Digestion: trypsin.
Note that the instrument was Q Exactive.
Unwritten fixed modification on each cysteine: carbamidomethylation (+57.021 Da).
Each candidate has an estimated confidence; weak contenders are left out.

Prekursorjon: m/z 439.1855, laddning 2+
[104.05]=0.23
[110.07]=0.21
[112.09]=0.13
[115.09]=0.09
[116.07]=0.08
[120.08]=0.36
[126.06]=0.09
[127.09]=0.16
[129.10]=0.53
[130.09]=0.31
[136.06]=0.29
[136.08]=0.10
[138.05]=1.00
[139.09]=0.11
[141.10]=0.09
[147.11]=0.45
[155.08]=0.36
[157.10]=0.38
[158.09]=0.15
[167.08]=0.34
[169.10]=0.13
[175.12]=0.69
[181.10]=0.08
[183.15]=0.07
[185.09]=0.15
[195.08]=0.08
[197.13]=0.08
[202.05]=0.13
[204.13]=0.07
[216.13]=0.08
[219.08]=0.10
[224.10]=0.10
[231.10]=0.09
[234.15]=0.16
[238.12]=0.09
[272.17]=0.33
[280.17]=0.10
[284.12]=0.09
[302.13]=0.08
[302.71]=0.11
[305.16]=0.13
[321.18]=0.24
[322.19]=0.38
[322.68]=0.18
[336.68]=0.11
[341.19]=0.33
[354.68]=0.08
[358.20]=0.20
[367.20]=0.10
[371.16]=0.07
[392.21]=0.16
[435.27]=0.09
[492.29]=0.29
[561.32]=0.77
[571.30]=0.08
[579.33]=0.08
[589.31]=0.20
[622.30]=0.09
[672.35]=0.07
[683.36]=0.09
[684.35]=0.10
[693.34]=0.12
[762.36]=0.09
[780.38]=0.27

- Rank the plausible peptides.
  AM[Oxidation]S[Phospho]GIFR (0.99)

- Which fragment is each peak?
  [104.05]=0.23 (imm M)
[110.07]=0.21 (?)
[112.09]=0.13 (imm R-NH3)
[115.09]=0.09 (?)
[116.07]=0.08 (?)
[120.08]=0.36 (imm F)
[126.06]=0.09 (?)
[127.09]=0.16 (?)
[129.10]=0.53 (?)
[130.09]=0.31 (?)
[136.06]=0.29 (?)
[136.08]=0.10 (?)
[138.05]=1.00 (?)
[139.09]=0.11 (?)
[141.10]=0.09 (?)
[147.11]=0.45 (?)
[155.08]=0.36 (b2-CH4SO)
[157.10]=0.38 (?)
[158.09]=0.15 (y1-NH3)
[167.08]=0.34 (?)
[169.10]=0.13 (?)
[175.12]=0.69 (y1)
[181.10]=0.08 (?)
[183.15]=0.07 (?)
[185.09]=0.15 (?)
[195.08]=0.08 (?)
[197.13]=0.08 (?)
[202.05]=0.13 (?)
[204.13]=0.07 (?)
[216.13]=0.08 (?)
[219.08]=0.10 (b2)
[224.10]=0.10 (?)
[231.10]=0.09 (?)
[234.15]=0.16 (?)
[238.12]=0.09 (?)
[272.17]=0.33 (?)
[280.17]=0.10 (?)
[284.12]=0.09 (?)
[302.13]=0.08 (?)
[302.71]=0.11 (?)
[305.16]=0.13 (y2-NH3)
[321.18]=0.24 (?)
[322.19]=0.38 (y2)
[322.68]=0.18 (?)
[336.68]=0.11 (?)
[341.19]=0.33 (?)
[354.68]=0.08 (y6-H3PO4 2+)
[358.20]=0.20 (?)
[367.20]=0.10 (?)
[371.16]=0.07 (?)
[392.21]=0.16 (?)
[435.27]=0.09 (y3)
[492.29]=0.29 (y4)
[561.32]=0.77 (y5-H3PO4)
[571.30]=0.08 (?)
[579.33]=0.08 (?)
[589.31]=0.20 (?)
[622.30]=0.09 (?)
[672.35]=0.07 (?)
[683.36]=0.09 (?)
[684.35]=0.10 (?)
[693.34]=0.12 (?)
[762.36]=0.09 (?)
[780.38]=0.27 (?)